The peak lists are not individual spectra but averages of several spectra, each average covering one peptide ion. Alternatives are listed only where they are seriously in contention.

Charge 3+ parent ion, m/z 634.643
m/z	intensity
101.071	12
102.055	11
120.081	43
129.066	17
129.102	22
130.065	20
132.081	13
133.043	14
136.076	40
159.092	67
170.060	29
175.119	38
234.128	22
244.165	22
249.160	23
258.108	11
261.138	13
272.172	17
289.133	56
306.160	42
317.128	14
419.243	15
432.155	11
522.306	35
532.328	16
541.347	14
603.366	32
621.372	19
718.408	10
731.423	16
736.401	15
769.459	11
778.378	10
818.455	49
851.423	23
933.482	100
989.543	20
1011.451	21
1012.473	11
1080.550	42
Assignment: MKEIFEIC[Carbamidomethyl]DDVTVFR
Est. probability: 99%
Could also be: none in contention
Mods: carbamidomethylation on C8 | Calculated monoisotopic mass: 1900.9063 Da | Cleavages seen: 7 of 14 | From protein: Ribose import ATP-binding protein RbsA (rbsA, P04983) | Location: 201-215 | Taxon: Escherichia coli | Residues whose order the peaks leave open: M1-E6, T12-F14
Fragment assignments:
101.071	12	?
102.055	11	E immonium
120.081	43	F immonium
129.066	17	?
129.102	22	?
130.065	20	?
132.081	13	?
133.043	14	C(cam) immonium
136.076	40	?
159.092	67	?
170.060	29	?
175.119	38	y1
234.128	22	?
244.165	22	?
249.160	23	?
258.108	11	?
261.138	13	?
272.172	17	?
289.133	56	?
306.160	42	?
317.128	14	?
419.243	15	?
432.155	11	?
522.306	35	y4
532.328	16	?
541.347	14	?
603.366	32	y5-H2O
621.372	19	y5
718.408	10	?
731.423	16	?
736.401	15	y6
769.459	11	?
778.378	10	b6
818.455	49	?
851.423	23	y7
933.482	100	?
989.543	20	?
1011.451	21	y8
1012.473	11	?
1080.550	42	?

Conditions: The biological material was derived from Escherichia coli. Precursor fragmentation: HCD.